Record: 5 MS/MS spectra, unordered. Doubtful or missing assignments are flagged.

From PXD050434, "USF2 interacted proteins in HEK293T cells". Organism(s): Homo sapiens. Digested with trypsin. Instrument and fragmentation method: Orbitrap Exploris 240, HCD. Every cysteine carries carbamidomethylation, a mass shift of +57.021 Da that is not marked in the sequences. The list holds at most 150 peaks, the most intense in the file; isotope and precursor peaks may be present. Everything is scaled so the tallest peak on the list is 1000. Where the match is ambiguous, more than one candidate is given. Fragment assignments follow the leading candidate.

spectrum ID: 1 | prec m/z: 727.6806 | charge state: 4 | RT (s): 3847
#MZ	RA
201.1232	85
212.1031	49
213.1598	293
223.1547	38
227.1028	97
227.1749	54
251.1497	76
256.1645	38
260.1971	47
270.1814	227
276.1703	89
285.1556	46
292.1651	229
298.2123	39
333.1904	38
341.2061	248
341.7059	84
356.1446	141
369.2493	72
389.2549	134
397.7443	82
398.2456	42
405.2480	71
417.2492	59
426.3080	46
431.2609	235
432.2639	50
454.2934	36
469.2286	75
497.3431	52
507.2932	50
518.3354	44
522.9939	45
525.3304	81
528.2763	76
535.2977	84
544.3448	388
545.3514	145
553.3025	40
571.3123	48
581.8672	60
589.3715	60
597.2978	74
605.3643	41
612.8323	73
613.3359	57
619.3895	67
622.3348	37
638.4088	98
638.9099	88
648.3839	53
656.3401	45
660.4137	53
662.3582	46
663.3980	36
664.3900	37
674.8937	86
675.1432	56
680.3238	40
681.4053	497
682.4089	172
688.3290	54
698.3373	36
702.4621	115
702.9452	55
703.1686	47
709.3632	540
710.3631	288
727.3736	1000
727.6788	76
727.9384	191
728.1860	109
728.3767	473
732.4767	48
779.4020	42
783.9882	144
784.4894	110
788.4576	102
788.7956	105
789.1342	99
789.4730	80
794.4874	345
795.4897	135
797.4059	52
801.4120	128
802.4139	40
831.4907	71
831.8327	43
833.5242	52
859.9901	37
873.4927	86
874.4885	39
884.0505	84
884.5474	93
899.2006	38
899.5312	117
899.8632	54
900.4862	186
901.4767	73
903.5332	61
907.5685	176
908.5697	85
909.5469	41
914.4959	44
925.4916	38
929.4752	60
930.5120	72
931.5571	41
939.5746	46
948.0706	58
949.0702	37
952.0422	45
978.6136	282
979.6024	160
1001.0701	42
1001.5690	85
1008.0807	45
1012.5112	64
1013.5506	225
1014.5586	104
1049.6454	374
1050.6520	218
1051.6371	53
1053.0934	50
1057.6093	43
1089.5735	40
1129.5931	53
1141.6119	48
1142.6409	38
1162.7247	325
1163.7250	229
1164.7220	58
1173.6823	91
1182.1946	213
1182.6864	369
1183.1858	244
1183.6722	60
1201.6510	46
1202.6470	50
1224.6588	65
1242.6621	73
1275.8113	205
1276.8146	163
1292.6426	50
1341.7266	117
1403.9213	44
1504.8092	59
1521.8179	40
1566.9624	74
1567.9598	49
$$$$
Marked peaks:
int(TV): 201.1232
b2: 213.1598
int(LH-28): 223.1547
int(PE): 227.1028
int(IL): 227.1749
int(LH): 251.1497
int(LAA): 256.1645
y2: 260.1971
b3: 270.1814
int(FK): 276.1703
int(LGN): 285.1556
int(YK): 292.1651
int(ILA): 298.2123
int(GFK): 333.1904
y6^2: 341.2061
y6^2 M+1: 341.7059
int(PEE): 356.1446
int(ILAA): 369.2493
a4: 389.2549
y7^2: 397.7443
y7^2 M+1: 398.2456
int(YKI): 405.2480
b4: 417.2492
int(KILA): 426.3080
y4: 431.2609
y4 M+1: 432.2639
y8^2: 454.2934
int(PEEI): 469.2286
b9^2: 507.2932
int(YKIL): 518.3354
y14^3: 522.9939
y10^2: 525.3304
y5: 544.3448
y5 M+1: 545.3514
b10^2: 571.3123
y11^2: 581.8672
b11-18^2: 612.8323
b11-18^2 M+1: 613.3359
y12^2: 638.4088
y12^2 M+1: 638.9099
b12-18^2: 662.3582
y6-17: 664.3900
y6: 681.4053
y6 M+1: 682.4089
int(PEEIQT): 698.3373
y13^2: 702.4621
prec^4: 727.6788
y14^2: 783.9882
y14^2 M+1: 784.4894
y21^3: 788.4576
y21^3 M+1: 788.7956
y21^3 M+2: 789.1342
y21^3 M+3: 789.4730
y7: 794.4874
y7 M+1: 795.4897
y15^2: 833.5242
b15^2: 873.4927
y16^2: 884.0505
y16^2 M+1: 884.5474
y24^3: 899.2006
y24^3 M+1: 899.5312
y24^3 M+2: 899.8632
b8: 900.4862
y8: 907.5685
y8 M+1: 908.5697
y17-17^2: 939.5746
y17^2: 948.0706
y9: 978.6136
b18^2: 1001.0701
b18^2 M+1: 1001.5690
b9: 1013.5506
b9 M+1: 1014.5586
y10: 1049.6454
y10 M+1: 1050.6520
b19^2: 1057.6093
b10: 1141.6119
y11: 1162.7247
y11 M+1: 1163.7250
y11 M+2: 1164.7220
b21-18^2: 1173.6823
y21^2: 1182.1946
b21^2: 1182.6864
b21^2 M+1: 1183.1858
b11-18: 1224.6588
b11: 1242.6621
y12: 1275.8113
y12 M+1: 1276.8146
b12: 1341.7266
y13: 1403.9213
b13: 1504.8092
y14: 1566.9624
y14 M+1: 1567.9598
Possible identities:
1) VIGFKPEEIQTVYKILAAILHLGNLK | confident
Calculated monoisotopic mass: 2906.6997 Da; Precursor mass error: -2.2 ppm; Matched intensity: 67%; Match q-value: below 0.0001; Protein's organism: Homo sapiens; Measured neutral mass: 2906.693 Da

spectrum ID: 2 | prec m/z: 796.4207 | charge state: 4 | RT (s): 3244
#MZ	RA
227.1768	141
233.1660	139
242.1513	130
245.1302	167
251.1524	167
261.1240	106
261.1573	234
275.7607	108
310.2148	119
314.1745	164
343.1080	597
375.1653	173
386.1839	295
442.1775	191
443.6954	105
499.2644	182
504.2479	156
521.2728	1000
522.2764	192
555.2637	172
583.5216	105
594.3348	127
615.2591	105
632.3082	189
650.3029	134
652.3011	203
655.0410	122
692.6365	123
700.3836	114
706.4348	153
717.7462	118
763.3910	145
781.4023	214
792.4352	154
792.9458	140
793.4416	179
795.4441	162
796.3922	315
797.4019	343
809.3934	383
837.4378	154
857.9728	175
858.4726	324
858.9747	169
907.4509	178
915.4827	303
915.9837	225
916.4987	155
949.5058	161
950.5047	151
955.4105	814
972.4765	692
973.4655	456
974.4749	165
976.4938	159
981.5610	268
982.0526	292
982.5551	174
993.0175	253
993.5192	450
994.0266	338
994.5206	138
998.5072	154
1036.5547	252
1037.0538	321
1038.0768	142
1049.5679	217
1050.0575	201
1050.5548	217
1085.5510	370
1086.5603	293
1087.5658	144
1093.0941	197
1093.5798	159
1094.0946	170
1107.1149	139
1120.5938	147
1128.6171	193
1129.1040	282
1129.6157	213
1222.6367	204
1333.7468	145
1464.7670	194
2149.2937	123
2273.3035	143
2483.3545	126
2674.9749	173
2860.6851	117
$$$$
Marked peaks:
y2: 261.1573
int(PYN): 375.1653
b3: 386.1839
b4: 499.2644
y4-17: 504.2479
y4: 521.2728
y4 M+1: 522.2764
y5-18: 632.3082
y5: 650.3029
y6: 763.3910
a6: 781.4023
y13^2: 792.4352
b6: 809.3934
y7-18: 858.4726
y17^2: 949.5058
b7: 972.4765
y18^2: 993.0175
y18^2 M+1: 993.5192
y18^2 M+2: 994.0266
y18^2 M+3: 994.5206
y19^2: 1049.5679
b8: 1085.5510
b8 M+1: 1086.5603
b8 M+2: 1087.5658
y11: 1333.7468
Possible identities:
1) TFHIFYYLLSGAGEHLKTDLLLEPYNK | confident
Calculated monoisotopic mass: 3181.6488 Da; Precursor mass error: +1.5 ppm; Matched intensity: 36%; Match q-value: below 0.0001; Protein's organism: Homo sapiens; Measured neutral mass: 3181.654 Da

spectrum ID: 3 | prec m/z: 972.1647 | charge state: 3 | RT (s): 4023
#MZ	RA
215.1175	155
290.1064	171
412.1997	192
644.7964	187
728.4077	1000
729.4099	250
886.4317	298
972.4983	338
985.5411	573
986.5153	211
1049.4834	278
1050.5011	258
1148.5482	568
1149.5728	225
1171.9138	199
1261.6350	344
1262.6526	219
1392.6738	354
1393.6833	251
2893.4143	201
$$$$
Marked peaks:
y6: 728.4077
y6 M+1: 729.4099
y9: 985.5411
b9: 1049.4834
b10: 1148.5482
b11: 1261.6350
b12: 1392.6738
b12 M+1: 1393.6833
Possible identities:
1) RDDLESLGYVLMYFNLGSLPWQGLK | probable
Calculated monoisotopic mass: 2913.4735 Da; Precursor mass error: -0.4 ppm; Matched intensity: 58%; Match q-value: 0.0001; Measured neutral mass: 2913.472 Da

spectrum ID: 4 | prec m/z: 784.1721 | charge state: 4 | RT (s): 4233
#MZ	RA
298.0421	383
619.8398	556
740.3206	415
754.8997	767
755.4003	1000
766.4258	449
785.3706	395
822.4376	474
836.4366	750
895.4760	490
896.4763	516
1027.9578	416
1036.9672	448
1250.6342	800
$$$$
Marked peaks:
b10^2: 619.8398
b13^2: 754.8997
b13^2 M+1: 755.4003
y6: 766.4258
b14^2: 836.4366
y7: 895.4760
y7 M+1: 896.4763
Possible identities:
1) FGKFIRINFDVNGYIVGANIETYLLEK | possible
Measured neutral mass: 3132.659 Da

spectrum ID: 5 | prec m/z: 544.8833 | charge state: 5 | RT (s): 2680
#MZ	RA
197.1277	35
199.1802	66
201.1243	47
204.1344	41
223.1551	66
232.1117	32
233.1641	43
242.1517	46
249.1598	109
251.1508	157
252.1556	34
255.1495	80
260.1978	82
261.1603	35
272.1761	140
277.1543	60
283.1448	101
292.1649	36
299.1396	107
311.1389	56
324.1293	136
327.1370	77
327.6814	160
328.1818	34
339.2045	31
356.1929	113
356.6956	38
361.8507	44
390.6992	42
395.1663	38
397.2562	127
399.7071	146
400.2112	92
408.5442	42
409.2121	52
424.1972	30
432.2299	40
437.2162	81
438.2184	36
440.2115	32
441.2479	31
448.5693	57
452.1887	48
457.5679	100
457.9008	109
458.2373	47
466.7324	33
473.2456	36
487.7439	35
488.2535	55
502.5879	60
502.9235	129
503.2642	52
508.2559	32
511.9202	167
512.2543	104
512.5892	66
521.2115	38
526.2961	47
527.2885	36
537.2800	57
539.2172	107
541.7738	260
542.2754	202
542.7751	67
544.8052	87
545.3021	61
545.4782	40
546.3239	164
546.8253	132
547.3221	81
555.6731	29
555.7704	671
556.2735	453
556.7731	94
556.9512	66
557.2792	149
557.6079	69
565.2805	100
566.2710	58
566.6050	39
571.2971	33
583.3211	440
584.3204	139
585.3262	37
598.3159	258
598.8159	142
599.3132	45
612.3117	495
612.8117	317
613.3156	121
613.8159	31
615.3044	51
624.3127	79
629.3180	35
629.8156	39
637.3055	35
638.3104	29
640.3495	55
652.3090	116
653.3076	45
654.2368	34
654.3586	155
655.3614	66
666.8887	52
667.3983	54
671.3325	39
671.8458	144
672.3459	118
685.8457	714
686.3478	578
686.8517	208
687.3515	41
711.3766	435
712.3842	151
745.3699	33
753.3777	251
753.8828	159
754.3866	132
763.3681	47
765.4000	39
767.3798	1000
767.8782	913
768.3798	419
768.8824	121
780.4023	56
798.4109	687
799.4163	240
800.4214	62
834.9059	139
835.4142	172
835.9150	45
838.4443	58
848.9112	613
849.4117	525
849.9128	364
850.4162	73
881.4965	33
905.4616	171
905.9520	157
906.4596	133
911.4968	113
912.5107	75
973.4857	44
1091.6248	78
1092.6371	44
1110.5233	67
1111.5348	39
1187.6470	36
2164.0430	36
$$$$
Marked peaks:
int(LS): 201.1243
int(HI-28): 223.1551
int(IF-28): 233.1641
int(YL-28): 249.1598
int(HI): 251.1508
int(HI) M+1: 252.1556
y2: 260.1978
int(IF): 261.1603
int(YL): 277.1543
int(FY-28): 283.1448
y5^2: 292.1649
int(YY-28): 299.1396
int(FY): 311.1389
int(GEH): 324.1293
int(YY): 327.1370
y6^2: 327.6814
y6^2 M+1: 328.1818
y7^2: 356.1929
y7^2 M+1: 356.6956
y8-18^2: 390.6992
int(AGEH): 395.1663
y3: 397.2562
y8^2: 399.7071
y8^2 M+1: 400.2112
b10^3: 408.5442
int(GEHL): 437.2162
int(GEHL) M+1: 438.2184
b4: 440.2115
b11^3: 457.5679
b11^3 M+1: 457.9008
b11^3 M+2: 458.2373
b12^3: 511.9202
b12^3 M+1: 512.2543
b12^3 M+2: 512.5892
y4: 526.2961
b9^2: 555.7704
b9^2 M+1: 556.2735
b9^2 M+2: 556.7731
b13^3: 566.2710
b13^3 M+1: 566.6050
y5: 583.3211
y5 M+1: 584.3204
y5 M+2: 585.3262
b10^2: 612.3117
b10^2 M+1: 612.8117
b10^2 M+2: 613.3156
b10^2 M+3: 613.8159
y6: 654.3586
y6 M+1: 655.3614
b11^2: 685.8457
b11^2 M+1: 686.3478
b11^2 M+2: 686.8517
b11^2 M+3: 687.3515
y7: 711.3766
y7 M+1: 712.3842
b12^2: 767.3798
b12^2 M+1: 767.8782
b12^2 M+2: 768.3798
b12^2 M+3: 768.8824
y8-18: 780.4023
y8: 798.4109
y8 M+1: 799.4163
y8 M+2: 800.4214
b13^2: 848.9112
b13^2 M+1: 849.4117
b13^2 M+2: 849.9128
b13^2 M+3: 850.4162
b14^2: 905.4616
y9: 911.4968
b8: 973.4857
b9: 1110.5233
b9 M+1: 1111.5348
y11: 1187.6470
Possible identities:
1) [Gln->pyro-Glu]-QAKEERTFHIFYYLLSGAGEHLK | confident
Calculated monoisotopic mass: 2719.3758 Da; Precursor mass error: +1.6 ppm; Matched intensity: 69%; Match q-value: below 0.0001; Protein's organism: Homo sapiens; Measured neutral mass: 2719.380 Da